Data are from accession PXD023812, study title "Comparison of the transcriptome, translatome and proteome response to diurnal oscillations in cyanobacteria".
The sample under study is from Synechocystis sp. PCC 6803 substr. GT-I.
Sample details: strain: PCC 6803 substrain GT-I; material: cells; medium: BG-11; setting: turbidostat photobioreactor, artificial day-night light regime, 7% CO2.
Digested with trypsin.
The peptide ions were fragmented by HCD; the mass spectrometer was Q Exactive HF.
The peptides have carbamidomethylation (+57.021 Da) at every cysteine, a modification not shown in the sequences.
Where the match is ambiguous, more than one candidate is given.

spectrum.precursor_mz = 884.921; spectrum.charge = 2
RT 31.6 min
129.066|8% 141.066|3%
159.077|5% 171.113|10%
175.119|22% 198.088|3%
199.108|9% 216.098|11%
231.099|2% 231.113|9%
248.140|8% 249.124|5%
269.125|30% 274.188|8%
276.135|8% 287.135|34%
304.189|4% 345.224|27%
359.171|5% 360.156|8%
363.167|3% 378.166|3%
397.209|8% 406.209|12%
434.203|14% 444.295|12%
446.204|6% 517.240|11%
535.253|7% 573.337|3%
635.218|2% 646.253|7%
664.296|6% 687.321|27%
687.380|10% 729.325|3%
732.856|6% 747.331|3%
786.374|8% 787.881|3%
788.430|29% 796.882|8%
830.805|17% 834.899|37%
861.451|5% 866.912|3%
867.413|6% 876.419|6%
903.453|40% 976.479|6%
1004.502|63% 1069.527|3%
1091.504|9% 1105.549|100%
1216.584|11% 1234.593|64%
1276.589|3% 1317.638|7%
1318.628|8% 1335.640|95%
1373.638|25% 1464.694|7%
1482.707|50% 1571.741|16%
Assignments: 141.07 b2-H2O, 159.08 b2, 171.11 int(VA), 175.12 y1, 198.09 int(SQ-H2O), 216.10 int(SQ), 231.10 int(TE), 231.11 int(FT-H2O), 248.14 int(QF-CO), 249.12 int(FT), 269.13 b3-H2O, 274.19 y2, 276.14 int(QF), 287.14 b3, 345.22 y3, 360.16 int(FTE-H2O), 363.17 int(SQF), 378.17 int(FTE), 406.21 a4, 434.20 b4, 444.30 y4, 517.24 b5-H2O, 535.25 b5, 573.34 y5, 664.30 b6, 687.38 y6, 732.86 y13-H2O++, 747.33 b7-H2O, 788.43 y7, 796.88 y14-H2O++, 903.45 y8, 1004.50 y9, 1105.55 y10, 1216.58 y11-H2O, 1234.59 y11, 1317.64 y12-H2O, 1335.64 y12, 1464.69 y13-H2O, 1482.71 y13
Candidates, best first:
1) ASQFTETTDTNEVAVR, probability 99%
PTMs: none
Monoisotopic mass: 1767.8275 Da
Share of listed intensity explained: 76%
Organism: Synechocystis sp.
Precursor neutral mass: 1767.827 Da
Peptide ends: one end was not made by the enzyme
Residues whose order the peaks leave open: A1-S2